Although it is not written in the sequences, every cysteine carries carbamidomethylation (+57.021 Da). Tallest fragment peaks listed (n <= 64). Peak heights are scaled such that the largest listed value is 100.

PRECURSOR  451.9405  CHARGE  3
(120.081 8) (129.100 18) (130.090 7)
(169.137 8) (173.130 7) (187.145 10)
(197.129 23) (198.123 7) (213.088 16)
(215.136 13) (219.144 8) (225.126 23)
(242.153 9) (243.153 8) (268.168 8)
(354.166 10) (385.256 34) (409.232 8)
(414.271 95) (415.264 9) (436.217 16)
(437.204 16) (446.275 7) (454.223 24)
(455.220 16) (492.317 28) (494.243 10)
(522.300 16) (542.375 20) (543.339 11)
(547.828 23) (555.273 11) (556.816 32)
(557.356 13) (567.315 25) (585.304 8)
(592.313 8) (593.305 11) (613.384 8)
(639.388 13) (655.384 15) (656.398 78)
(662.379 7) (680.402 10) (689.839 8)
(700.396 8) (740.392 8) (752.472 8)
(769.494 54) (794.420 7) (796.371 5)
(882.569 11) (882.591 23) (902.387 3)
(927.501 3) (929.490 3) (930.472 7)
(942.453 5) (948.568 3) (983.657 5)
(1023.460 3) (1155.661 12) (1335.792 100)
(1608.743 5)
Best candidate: QLETILNKPGLK (confidence 99%)
Calculated mass: 1352.8028 Da; Backbone bonds with an ion: 8 of 11; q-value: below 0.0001; Neutral mass: 1352.800 Da
Fragment annotation:
414.271  y4
656.398  y6
769.494  y7
385.256  y7++
492.317  y9++
567.315  b5-H2O
454.223  b4-H2O
225.126  b2-NH3
547.828  y10-H2O++
542.375  y5
455.220  b4-NH3
639.388  y6-NH3
882.569  y8
680.402  b6-H2O
354.166  b3-NH3
242.153  b2
268.168  int. PGL
613.384  y11++
752.472  y7-NH3

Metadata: Protein cleavage by trypsin.